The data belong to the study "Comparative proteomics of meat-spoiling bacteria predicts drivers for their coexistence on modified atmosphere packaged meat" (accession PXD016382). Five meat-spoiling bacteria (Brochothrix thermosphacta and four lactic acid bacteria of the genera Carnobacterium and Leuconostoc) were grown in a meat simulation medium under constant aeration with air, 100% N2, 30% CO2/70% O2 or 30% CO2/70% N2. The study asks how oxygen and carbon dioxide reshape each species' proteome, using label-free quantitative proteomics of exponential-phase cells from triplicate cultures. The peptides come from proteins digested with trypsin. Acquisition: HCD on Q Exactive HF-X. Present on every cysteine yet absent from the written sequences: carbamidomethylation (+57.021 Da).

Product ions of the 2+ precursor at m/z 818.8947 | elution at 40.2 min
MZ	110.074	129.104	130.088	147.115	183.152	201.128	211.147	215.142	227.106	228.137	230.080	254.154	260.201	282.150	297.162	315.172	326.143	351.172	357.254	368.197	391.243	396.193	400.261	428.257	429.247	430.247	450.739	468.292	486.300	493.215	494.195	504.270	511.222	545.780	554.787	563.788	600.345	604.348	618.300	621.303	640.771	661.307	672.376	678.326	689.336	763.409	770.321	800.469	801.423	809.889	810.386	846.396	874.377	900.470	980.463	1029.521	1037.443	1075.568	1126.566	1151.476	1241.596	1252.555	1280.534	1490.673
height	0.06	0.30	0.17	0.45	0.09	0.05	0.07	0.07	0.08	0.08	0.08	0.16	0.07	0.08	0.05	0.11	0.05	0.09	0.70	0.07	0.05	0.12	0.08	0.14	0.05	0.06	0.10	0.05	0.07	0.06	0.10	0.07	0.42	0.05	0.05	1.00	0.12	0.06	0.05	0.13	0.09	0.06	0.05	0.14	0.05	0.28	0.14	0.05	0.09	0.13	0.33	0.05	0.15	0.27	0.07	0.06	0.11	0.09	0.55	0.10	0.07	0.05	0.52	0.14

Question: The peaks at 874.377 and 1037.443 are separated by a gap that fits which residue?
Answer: Here the gap is 163.066, a match for tyrosine (Y) with its residue mass of 163.063.

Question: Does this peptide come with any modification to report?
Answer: Modified: yes (cyclisation to pyroglutamate on the N-terminus).

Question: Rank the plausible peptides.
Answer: [Gln->pyro-Glu]-QGINDPEHYNEPLK
Match probability: 0.99
Close rivals: none in contention

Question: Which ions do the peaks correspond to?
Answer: 563.788 [y9++], 357.254 [y3], 1126.566 [y9], 1280.534 [b11], 147.115 [y1], 511.222 [b5], 810.386 [precursor-NH3++], 129.104 [y1-H2O], 763.409 [y6], 900.470 [y7], 130.088 [y1-NH3], 254.154 [a3], 874.377 [b8], 678.326 [y11++], 770.321 [internal PEHYNE], 1490.673 [b13], 809.889 [precursor-H2O++], 621.303 [y10++], 396.193 [b4], 600.345 [y5], 1037.443 [b9], 450.739 [y7++], 494.195 [b5-NH3], 183.152 [internal PL-CO], 640.771 [b11++], 227.106 [internal PE], 230.080 [internal ND], 282.150 [b3], 228.137 [internal IN], 1241.596 [y10], 368.197 [a4], 211.147 [internal PL], 486.300 [y4], 260.201 [y2], 493.215 [b5-H2O], 1029.521 [y8], 110.074 [imm(H)], 468.292 [y4-H2O], 554.787 [y9-H2O++]

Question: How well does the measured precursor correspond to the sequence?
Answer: The m/z should be 818.8837 in theory, so the error is +13.4 ppm.

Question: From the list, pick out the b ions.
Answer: b3, b4, b5, b8, b9, b11 and b13.

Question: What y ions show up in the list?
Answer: y1, y2, y3, y4, y5, y6, y7, y8, y9, y10 and y11.

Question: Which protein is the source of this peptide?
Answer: Phosphomannomutase/phosphoglucomutase (MX635_07270, A0AAW8R946, Carnobacterium divergens), residues 187 to 200 (other genes whose proteins hold it: 1).